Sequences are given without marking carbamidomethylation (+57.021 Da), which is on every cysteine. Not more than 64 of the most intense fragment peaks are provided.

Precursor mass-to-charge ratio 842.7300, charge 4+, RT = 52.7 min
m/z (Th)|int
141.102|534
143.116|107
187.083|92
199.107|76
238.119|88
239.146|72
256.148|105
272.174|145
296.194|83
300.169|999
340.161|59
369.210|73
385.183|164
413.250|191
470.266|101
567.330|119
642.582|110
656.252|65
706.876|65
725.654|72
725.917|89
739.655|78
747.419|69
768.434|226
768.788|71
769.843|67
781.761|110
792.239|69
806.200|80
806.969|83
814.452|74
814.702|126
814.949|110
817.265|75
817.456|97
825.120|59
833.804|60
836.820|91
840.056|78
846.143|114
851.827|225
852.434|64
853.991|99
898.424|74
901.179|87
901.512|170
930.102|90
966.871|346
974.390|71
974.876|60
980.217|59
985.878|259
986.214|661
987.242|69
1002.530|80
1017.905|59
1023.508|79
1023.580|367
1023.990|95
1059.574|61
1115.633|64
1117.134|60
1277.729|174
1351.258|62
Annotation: {"272.17": "a2", "300.17": "b2", "369.21": "internal-LGPT", "413.25": "b3", "567.33": "b5", "814.45": "y30++++", "814.70": "y30++++ isotope", "814.95": "y30++++ 2nd isotope", "851.83": "y24+++", "853.99": "y17++", "966.87": "y27+++", "985.88": "y28+++", "986.21": "y28+++ isotope", "1002.53": "y19++", "1023.58": "y29+++", "1115.63": "y21++"}
ID: LWLGPTFPLLILCHPDIIRPITSASAAVAPK
Certainty: fairly confident, 90%
Error: +0.6 ppm | Bond coverage: 9 of 30 | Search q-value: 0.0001 | Source protein: Cytochrome P450 4F11 (CYP4F11, Q9HBI6) | Residues: 90-120 | Observed mass: 3366.891 Da

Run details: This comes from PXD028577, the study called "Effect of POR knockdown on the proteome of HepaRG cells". Organism of origin: Homo sapiens. Sample conditions: strain: HepaRG; material: differentiated HepaRG cells. The digest was prepared with trypsin. MS/MS acquired on 6550 iFunnel Q-TOF LC/MS.